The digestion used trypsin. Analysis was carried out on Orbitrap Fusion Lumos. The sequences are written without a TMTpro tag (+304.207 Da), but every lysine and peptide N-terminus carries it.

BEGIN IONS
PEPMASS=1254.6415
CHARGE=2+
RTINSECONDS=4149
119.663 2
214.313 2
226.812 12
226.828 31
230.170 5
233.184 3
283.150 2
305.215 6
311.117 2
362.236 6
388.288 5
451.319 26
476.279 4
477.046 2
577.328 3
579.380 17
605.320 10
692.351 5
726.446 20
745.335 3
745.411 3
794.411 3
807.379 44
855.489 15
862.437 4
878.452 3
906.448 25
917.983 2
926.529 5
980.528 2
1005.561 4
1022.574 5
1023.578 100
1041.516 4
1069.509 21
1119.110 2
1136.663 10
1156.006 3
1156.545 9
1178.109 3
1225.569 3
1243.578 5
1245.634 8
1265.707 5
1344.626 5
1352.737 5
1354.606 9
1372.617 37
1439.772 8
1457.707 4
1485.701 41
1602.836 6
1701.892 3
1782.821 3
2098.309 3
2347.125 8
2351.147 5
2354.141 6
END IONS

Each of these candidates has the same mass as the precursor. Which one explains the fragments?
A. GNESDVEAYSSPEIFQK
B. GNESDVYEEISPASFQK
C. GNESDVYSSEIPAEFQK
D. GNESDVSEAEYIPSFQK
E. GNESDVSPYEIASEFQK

Answer: C
b and y ions with a match: 12 for A, 14 for B, 24 for C, 12 for D and 13 for E.

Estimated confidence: near certain, 99%
Assignments: cleaved tag 305.22, b1 362.24, y1 451.32, b2 476.28, a3 577.33, y2 579.38, b3 605.32, b4 692.35, y3 726.45, b5 807.38, y4 855.49, a6 878.45, b6 906.45, y5 926.53, y6-18 1005.56, y6 1023.58, a7 1041.52, b7 1069.51, y7 1136.66, b8 1156.55, b9-18 1225.57, b9 1243.58, precursor-18^2 1245.63, y8 1265.71, a10 1344.63, y9 1352.74, b10-18 1354.61, b10 1372.62, y10 1439.77, a11 1457.71, b11 1485.70, y11 1602.84, y12 1701.89, b14 1782.82